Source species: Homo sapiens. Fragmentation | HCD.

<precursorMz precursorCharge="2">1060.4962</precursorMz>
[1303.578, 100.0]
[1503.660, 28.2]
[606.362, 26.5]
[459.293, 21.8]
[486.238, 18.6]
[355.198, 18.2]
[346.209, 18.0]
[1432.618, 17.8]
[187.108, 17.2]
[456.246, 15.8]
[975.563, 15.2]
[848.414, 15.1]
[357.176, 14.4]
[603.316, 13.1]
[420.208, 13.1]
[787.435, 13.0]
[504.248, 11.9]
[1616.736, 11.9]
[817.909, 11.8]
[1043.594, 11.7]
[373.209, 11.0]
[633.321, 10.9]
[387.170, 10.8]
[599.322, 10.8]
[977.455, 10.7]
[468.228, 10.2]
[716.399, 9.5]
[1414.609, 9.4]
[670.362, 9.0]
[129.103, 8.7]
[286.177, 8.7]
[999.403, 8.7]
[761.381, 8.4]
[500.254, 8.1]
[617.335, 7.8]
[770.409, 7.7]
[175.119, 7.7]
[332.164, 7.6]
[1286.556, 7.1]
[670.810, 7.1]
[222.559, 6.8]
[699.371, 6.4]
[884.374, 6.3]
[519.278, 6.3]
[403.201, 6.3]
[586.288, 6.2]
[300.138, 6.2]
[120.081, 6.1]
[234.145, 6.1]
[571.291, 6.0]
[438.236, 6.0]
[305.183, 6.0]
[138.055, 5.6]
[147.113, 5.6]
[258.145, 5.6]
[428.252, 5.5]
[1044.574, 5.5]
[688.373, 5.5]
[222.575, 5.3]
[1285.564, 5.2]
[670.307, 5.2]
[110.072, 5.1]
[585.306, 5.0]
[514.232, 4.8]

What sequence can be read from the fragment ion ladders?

Precursor at m/z 1060.4962 and 2+, hence neutral mass 2118.978 Da.

y ladder, starting at 19.018 for water plus a proton, read from the C-terminus:
y1 147.113: +128.095 = K
y2 234.145: +87.032 = S
y3 305.183: +71.038 = A
y4 420.208: +115.025 = D
y5 519.278: +99.070 = V
y6 633.321: +114.043 = N
y? 761.381: +128.060 = a gap that fits Q, or A + G (order open)
y? 848.414: +87.033 = S
y? 977.455: +129.041 = E
y? 1303.578: +326.123 = a gap consistent with Y + Y
y? 1432.618: +129.040 = E
y? 1503.660: +71.042 = A
y? 1616.736: +113.076 = L/I
Remaining mass between the last y ion and MH+: 503.25 = a gap, not read here

b series, read from the N-terminus, starting from a proton (1.007):
b2 187.108: +186.101 = a gap that fits S + V (order open)
b3 286.177: +99.069 = V
b4 373.209: +87.032 = S
b5 504.248: +131.039 = M
b6 617.335: +113.087 = L/I
b7 688.373: +71.038 = A

Partial sequence: [gap 186.101]VSMLAE[gap 326.123]ES[gap 128.060]NVDASK. Read L as L or I.

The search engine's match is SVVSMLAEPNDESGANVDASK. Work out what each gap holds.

186.101 Da is SV, whose residues add up to 186.100.
326.123 Da is PND, whose residues add up to 326.123.
128.060 Da is GA, whose residues add up to 128.059.
The whole peptide comes to 2118.974 Da, against 2118.978 measured.

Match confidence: near certain, 99%
Fragment annotation:
mz,ion
147.113,y1+ +K
234.145,y2+ +S
305.183,y3+ +A
420.208,y4+ +D
519.278,y5+ +V
633.321,y6+ +N
761.381,y8+ +GA
848.414,y9+ +S
977.455,y10+ +E
1303.578,y13+ +PND
1432.618,y14+ +E
1503.660,y15+ +A
1616.736,y16+ +L
187.108,b2+ +SV
286.177,b3+ +V
373.209,b4+ +S
504.248,b5+ +M
617.335,b6+ +L
688.373,b7+ +A
129.103,y1-H2O+
1285.564,y13-H2O+
1286.556,y13-NH3+
1414.609,y14-H2O+
355.198,b4-H2O+
486.238,b5-H2O+
599.322,b6-H2O+
670.362,b7-H2O+
332.164,int. SML
403.201,int. SMLA